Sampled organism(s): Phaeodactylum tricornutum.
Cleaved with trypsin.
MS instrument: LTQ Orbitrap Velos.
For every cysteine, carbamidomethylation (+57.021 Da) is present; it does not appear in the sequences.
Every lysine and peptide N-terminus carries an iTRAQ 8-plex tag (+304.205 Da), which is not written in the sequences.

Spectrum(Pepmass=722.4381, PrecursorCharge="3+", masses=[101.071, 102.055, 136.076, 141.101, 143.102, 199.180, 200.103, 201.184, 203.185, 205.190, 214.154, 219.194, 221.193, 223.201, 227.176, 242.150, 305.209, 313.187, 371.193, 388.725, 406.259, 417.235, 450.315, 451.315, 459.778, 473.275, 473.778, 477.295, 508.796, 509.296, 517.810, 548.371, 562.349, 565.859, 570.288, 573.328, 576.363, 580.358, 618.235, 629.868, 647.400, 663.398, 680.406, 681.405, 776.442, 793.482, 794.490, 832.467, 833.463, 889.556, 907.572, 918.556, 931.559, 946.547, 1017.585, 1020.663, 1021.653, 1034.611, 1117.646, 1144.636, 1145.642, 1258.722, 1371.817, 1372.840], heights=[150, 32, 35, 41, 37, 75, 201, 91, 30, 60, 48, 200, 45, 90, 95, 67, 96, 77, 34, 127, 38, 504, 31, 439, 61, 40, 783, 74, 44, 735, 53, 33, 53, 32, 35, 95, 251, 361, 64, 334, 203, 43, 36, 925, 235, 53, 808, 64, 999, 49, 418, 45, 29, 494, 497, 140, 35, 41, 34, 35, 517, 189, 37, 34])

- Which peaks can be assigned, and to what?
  [(451.315, "y1"), (580.358, "y2"), (681.405, "y3"), (794.490, "y4"), (907.572, "y5"), (1020.663, "y6"), (406.259, "b1"), (477.295, "b2"), (576.363, "b3"), (647.400, "b4"), (776.442, "b5"), (833.463, "b6"), (946.547, "b7"), (1017.585, "b8"), (1145.642, "b9"), (1258.722, "b10"), (1371.817, "b11"), (562.349, "y2-H2O"), (663.398, "y3-H2O"), (889.556, "y5-H2O"), (565.859, "y7-H2O++"), (1372.840, "y10-NH3"), (548.371, "a3"), (918.556, "a7"), (1117.646, "a9"), (199.180, "int(LI-CO)"), (200.103, "int(AQ)"), (214.154, "int(QL-CO)"), (227.176, "int(LI)"), (242.150, "int(QL)"), (313.187, "int(LAQ)"), (371.193, "int(AVAE)"), (101.071, "immonium Q"), (102.055, "immonium E"), (305.209, "whole tag")]

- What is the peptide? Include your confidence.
    TAVAEGLAQLILTEK - secure, 99%